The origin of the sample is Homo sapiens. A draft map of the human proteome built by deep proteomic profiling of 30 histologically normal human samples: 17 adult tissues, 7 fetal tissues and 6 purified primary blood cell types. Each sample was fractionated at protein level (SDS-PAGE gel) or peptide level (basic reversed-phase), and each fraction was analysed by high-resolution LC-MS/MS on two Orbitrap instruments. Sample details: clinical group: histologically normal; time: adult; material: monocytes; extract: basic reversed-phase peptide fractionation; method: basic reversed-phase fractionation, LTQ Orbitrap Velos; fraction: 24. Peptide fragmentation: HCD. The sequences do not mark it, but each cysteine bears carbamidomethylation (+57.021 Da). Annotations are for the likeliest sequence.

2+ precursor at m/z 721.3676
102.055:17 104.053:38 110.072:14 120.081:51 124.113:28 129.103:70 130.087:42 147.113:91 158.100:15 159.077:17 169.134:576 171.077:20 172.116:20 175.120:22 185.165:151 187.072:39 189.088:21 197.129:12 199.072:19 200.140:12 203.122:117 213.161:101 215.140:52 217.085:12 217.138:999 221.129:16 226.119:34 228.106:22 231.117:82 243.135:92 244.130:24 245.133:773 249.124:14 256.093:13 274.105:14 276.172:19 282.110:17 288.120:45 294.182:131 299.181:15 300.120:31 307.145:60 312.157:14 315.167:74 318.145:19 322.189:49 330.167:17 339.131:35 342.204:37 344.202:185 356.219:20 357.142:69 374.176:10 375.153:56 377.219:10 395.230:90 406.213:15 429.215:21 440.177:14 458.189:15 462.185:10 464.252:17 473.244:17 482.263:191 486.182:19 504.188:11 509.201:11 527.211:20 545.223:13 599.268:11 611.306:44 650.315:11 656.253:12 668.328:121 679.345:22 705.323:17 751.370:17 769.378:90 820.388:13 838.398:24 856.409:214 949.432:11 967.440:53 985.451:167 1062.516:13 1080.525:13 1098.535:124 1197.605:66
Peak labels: 102.06 Imm-E; 104.05 Imm-M; 120.08 Imm-F; 129.10 y1-H2O; 130.09 y1-NH3; 147.11 y1; 159.08 internal TG; 171.08 internal ST-H2O; 185.17 internal VL-CO; 187.07 internal GE; 189.09 internal ST; 199.07 internal ES-H2O; 203.12 internal MV-CO; 213.16 internal VL; 215.14 internal LE-CO; 217.09 internal ES; 217.14 a2; 221.13 internal TF-CO; 231.12 internal MV; 243.14 internal LE; 245.13 b2; 249.12 internal TF; 256.09 internal GES-H2O; 274.11 internal GES; 276.17 y2-H2O; 288.12 internal TGE; 294.18 y2; 312.16 internal LES-H2O; 330.17 internal LES; 342.20 internal VLE; 344.20 b3; 375.15 internal ESTG; 377.22 y3-H2O; 395.23 y3; 464.25 y4-H2O; 473.24 internal MVLE; 482.26 y4; 611.31 y5; 650.32 y6-H2O; 668.33 y6; 751.37 y7-H2O; 769.38 y7; 838.40 y8-H2O; 856.41 y8; 967.44 y9-H2O; 985.45 y9; 1080.53 y10-H2O; 1098.54 y10; 1197.61 y11
Putative peptide: IMVLESTGESTFK
Certainty: firm, 99%
PTMs: none; Monoisotopic mass: 1440.7170 Da; Matched intensity: 76%; Cleavages seen: 11 of 12; Protein match: Programmed cell death protein 4 (PDCD4, Q53EL6); Protein positions: 369-381; Species: Homo sapiens; Order not shown by the fragments: I1-M2